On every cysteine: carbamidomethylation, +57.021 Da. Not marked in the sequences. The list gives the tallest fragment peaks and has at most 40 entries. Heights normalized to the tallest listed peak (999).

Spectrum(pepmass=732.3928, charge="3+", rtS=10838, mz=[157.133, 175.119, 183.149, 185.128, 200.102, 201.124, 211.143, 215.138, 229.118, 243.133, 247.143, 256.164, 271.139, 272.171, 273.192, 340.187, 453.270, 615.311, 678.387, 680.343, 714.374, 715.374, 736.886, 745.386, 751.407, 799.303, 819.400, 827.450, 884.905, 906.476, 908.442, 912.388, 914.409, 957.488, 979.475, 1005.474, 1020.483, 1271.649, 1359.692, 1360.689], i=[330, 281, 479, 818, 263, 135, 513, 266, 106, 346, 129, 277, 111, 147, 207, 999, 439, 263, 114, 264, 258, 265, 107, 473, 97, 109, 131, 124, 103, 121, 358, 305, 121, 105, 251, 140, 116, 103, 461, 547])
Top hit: IAAQPLELPSGLWDNHLHLA, probability 90%
Mods: none
Formula: C101H155N27O28
Theoretical neutral mass: 2194.1535 Da
Mass error: +1.4 ppm
Share of listed intensity explained: 44%
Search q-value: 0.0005
Protein's organism: Pseudomonas aeruginosa
Measured neutral mass: 2194.157 Da
Matched peaks:
| m/z | ion |
|---|---|
| 819.400 | y7 |
| 1005.474 | y8 |
| 1359.692 | y12 |
| 680.343 | y12^2 |
| 736.886 | y13^2 |
| 906.476 | y16^2 |
| 185.128 | b2 |
| 256.164 | b3 |
| 157.133 | a2 |
| 271.139 | internal AAQ |
| 340.187 | internal PLE |
| 453.270 | internal PLEL |
| 1360.689 | y12 M+1 |

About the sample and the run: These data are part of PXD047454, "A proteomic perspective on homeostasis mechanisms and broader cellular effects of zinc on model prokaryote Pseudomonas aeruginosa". Taxonomy: Pseudomonas aeruginosa PAO1. Proteins were digested with trypsin. Instrument | Q Exactive.